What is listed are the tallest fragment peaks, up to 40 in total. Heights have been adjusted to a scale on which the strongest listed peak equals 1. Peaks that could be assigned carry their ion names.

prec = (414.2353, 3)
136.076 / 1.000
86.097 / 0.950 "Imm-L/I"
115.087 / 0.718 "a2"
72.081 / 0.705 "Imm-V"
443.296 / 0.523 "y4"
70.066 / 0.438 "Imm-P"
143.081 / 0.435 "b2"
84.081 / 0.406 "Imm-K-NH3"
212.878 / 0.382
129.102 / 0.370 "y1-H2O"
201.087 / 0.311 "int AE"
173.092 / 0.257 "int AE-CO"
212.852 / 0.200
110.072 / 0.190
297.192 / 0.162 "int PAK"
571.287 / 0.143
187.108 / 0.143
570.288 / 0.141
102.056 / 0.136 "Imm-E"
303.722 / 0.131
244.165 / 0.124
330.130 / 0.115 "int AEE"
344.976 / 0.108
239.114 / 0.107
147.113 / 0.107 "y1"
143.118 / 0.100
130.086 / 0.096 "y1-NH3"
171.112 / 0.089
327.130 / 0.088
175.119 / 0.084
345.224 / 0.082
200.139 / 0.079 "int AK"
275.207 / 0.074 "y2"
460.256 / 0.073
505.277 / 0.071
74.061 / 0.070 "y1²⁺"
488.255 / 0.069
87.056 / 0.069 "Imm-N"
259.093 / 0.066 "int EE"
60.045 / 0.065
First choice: AAAEEVNIPAKK (confidence 90%)
Mods: none
Error: +1.4 ppm
Matched intensity: 64%
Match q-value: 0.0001

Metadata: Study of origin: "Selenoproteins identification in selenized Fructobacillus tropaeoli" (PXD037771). Material from Fructobacillus tropaeoli was analysed. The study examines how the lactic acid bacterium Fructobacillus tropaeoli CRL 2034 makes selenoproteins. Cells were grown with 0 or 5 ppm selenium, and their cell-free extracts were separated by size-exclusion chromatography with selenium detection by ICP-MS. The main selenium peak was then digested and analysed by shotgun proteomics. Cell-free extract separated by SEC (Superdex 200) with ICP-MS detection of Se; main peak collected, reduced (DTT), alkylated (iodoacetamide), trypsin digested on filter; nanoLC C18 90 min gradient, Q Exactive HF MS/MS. Experimental condition: strain: CRL 2034; material: cell-free extract; medium: MRSf; time: 24 h growth; extract: size-exclusion chromatography selenium peak fraction, trypsin digest. Proteins were cut into peptides with trypsin. The instrument was Q Exactive HF, and the fragmentation method was HCD.